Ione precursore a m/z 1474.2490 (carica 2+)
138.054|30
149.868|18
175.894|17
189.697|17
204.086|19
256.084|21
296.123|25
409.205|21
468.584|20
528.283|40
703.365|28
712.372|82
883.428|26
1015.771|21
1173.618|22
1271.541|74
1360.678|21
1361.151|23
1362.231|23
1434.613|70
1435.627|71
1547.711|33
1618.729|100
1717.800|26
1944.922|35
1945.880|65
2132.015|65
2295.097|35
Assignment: LIPDTLYSVNLVALYSDGEGNPSPAQGR at M+1 (prob. 60%); alternatively LIPDTLYSVN(+0.98)LVALYSDGEGNPSPAQGR (prob. 30%)
Annotated peaks (first sequence): 528.283 y5, 712.372 y7, 883.428 y9, 1271.541 y13, 1434.613 y14, 1547.711 y15, 1618.729 y16, 1717.800 y17, 1944.922 y19, 1435.627 y14 isotope

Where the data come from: The sample is from Homo sapiens. Conditions of this sample: fraction: 08. Enzyme used for proteolysis: trypsin. The data were collected using HCD fragmentation.